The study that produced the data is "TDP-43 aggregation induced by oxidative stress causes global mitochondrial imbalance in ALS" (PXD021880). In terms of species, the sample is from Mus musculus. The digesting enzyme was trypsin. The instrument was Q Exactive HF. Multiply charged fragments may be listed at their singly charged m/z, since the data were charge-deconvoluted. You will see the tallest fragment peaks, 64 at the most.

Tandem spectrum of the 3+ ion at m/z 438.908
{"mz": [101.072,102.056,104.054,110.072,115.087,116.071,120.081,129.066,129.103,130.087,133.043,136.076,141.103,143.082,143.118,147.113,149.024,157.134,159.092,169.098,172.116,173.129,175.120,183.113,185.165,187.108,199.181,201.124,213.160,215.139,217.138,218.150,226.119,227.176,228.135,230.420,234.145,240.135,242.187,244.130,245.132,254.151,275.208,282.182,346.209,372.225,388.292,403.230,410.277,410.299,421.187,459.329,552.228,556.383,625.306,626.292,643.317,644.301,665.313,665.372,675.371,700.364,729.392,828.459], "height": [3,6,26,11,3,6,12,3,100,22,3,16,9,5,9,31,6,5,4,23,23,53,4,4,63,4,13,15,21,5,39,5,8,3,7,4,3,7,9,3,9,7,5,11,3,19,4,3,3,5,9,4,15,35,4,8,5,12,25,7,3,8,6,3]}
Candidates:
1) MLLEKDVNPGAK (very strong, 99%)
Modifications: none | Elemental formula: C57H99N15O18S | Monoisotopic mass: 1313.7013 Da | Backbone bonds with an ion: 6 of 11 | Taxon: Mus musculus | Observed mass: 1313.702 Da
What each peak is: [(129.103, "y1-H2O"), (217.138, "a2"), (147.113, "y1"), (104.054, "M immonium"), (130.087, "y1-NH3"), (372.225, "y4"), (201.124, "y2-NH3"), (245.132, "b2"), (700.364, "y7"), (226.119, "int(PGA)"), (102.056, "E immonium"), (218.150, "y2"), (828.459, "y8")]